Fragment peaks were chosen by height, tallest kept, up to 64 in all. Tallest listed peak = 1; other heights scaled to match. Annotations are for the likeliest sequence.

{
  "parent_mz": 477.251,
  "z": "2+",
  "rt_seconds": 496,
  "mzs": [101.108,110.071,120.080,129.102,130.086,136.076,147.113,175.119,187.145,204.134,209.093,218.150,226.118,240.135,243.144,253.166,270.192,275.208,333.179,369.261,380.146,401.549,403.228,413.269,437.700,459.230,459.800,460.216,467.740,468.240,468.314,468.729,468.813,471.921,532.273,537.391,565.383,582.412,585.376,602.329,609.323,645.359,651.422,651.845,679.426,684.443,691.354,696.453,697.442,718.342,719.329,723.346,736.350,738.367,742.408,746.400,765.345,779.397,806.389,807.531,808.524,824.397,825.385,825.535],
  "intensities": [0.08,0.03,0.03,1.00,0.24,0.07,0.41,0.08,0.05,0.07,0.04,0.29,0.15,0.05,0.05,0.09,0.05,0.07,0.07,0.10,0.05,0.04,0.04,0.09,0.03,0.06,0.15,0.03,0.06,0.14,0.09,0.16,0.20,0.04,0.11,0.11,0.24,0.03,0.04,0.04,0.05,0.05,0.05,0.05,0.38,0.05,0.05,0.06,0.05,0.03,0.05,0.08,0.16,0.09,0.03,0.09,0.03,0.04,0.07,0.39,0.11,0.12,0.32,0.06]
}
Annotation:
- 147.113: y1 +K
- 218.150: y2 +A
- 333.179: y3 +D
- 609.323: y5 +YI
- 738.367: y6 +E
- 736.350: b6
- 129.102: y1-H2O
- 130.086: y1-NH3
- 718.342: b6-H2O
- 719.329: b6-NH3
- 101.108: a1
- 468.240: prec-H2O++
- 380.146: SEY internal
- 136.076: Y immonium
Call: KSEYIDAK
How sure: confident
Modifications: none
Formula: C42H68N10O15
Precursor neutral mass: 952.487 Da
Residues whose order the peaks leave open: K1-S2, Y4-I5
Further peaks fit a co-eluting peptide: IRVPVNKK, charge 2, m/z 477.32; its peaks: b2 270.192, y2 275.208, b3 369.261, b5 565.383, y5 585.376, b6 679.426, y6 684.443

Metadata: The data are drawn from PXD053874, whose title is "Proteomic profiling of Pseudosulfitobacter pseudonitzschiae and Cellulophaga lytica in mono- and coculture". The study's record names Cellulophaga lytica and Pseudosulfitobacter pseudonitzschiae. The study examines how coculture on agar affects the proteomes of the marine bacteria Pseudosulfitobacter pseudonitzschiae SW and Cellulophaga lytica PlyA2, which interact through microbial hitchhiking. Monocultures of each strain and cocultures were grown on rich marine agar, with four biological replicate plates per condition, and analysed by label-free shotgun proteomics. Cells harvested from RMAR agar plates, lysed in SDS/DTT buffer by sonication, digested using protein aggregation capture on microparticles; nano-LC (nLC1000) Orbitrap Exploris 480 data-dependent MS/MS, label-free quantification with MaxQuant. Experimental condition: material: cells from agar colonies; medium: RMAR agar (1.2% agar). The digest was prepared with trypsin. The fragmentation method was HCD, and the measurements were made on Orbitrap Exploris 480.